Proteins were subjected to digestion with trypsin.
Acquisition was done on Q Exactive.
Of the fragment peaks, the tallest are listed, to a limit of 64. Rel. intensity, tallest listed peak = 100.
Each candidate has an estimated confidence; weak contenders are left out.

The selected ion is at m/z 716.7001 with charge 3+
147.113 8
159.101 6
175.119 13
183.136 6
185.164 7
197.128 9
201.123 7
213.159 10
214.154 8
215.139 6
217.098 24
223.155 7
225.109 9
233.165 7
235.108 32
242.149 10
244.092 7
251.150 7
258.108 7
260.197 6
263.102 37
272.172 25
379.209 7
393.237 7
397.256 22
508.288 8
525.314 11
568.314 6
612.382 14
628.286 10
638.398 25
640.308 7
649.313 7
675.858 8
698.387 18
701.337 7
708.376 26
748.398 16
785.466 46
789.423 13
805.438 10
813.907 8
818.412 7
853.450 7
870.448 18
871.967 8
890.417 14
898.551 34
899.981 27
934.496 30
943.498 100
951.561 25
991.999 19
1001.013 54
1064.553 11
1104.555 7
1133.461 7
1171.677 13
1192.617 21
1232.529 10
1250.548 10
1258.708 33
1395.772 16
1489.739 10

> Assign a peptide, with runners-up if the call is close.
* FDSGFQAHSSSVLFLQHLK 99%

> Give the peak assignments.
y(1) 147.11
internal VL-CO 185.16
internal VL 213.16
internal LQ-CO 214.15
internal HL-CO 223.16
a(2) 235.11
internal LQ 242.15
internal HL 251.15
y(2) 260.20
b(2) 263.10
internal LQH 379.21
y(6)^2 393.24
y(3) 397.26
y(4)-NH3 508.29
y(4) 525.31
y(5) 638.40
y(12)^2 698.39
y(6) 785.47
y(14)-NH3^2 789.42
y(7) 898.55
y(16)^2 899.98
y(17)-H2O^2 934.50
y(17)^2 943.50
y(18)-H2O^2 992.00
y(18)^2 1001.01
b(11)-H2O 1133.46
y(10) 1171.68
b(12)-H2O 1232.53
b(12) 1250.55
y(11) 1258.71
y(12) 1395.77

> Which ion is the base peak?
The ion at m/z 943.498 is y(17)^2, corresponding to the last 17 residues (SGFQAHSSSVLFLQHLK), charge 2+.

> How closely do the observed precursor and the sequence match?
The mass error is -0.7 ppm, as the calculated m/z is 716.7006.